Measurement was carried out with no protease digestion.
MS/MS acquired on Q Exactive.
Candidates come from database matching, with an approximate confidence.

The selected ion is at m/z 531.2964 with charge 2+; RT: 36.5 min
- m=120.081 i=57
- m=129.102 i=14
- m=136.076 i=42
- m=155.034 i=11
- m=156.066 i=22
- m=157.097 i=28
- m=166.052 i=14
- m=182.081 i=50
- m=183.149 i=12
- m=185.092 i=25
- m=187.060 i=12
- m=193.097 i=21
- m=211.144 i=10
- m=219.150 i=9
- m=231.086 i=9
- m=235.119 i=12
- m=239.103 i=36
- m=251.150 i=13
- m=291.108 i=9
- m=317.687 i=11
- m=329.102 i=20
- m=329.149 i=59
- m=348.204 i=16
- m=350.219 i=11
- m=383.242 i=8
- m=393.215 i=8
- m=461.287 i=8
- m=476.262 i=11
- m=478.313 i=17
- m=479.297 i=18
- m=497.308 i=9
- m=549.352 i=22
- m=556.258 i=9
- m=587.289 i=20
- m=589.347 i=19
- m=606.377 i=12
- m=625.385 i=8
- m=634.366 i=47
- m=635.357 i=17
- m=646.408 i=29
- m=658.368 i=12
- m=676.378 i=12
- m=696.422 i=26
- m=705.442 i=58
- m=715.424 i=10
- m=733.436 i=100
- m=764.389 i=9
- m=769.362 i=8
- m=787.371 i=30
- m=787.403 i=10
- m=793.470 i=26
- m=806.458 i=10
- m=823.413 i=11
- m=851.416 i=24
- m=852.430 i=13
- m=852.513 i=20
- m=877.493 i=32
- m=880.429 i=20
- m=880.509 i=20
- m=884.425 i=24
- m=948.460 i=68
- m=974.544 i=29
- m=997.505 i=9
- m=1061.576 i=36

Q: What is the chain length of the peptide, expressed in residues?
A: The peptide is 9 residues long.

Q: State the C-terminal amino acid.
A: Tyrosine, i.e. Y.

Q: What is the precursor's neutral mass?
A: The m/z less the proton mass (1.00728), all multiplied by 2, is 1060.578 Da.

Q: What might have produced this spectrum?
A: SPAKIHVFY
Estimated confidence: firm

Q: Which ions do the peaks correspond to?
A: 120.081 (immonium F); 136.076 (immonium Y); 157.097 (a2); 182.081 (y1); 185.092 (b2); 317.687 (b6(2+)); 329.149 (y2); 350.219 (internal-IHV); 478.313 (internal-KIHV); 479.297 (b5-H2O); 497.308 (b5); 634.366 (b6); 646.408 (internal-PAKIHV); 705.442 (a7); 715.424 (b7-H2O); 733.436 (b7); 806.458 (y6); 852.513 (a8); 877.493 (y7); 880.509 (b8); 974.544 (y8); 1061.576 (parent)
Probably co-isolated: LPHLQSM[Oxidation]GY (2+), giving 211.144 (b2); 239.103 (y2); 348.204 (b3); 461.287 (b4); 589.347 (b5); 676.378 (b6); 823.413 (b7); 880.429 (b8)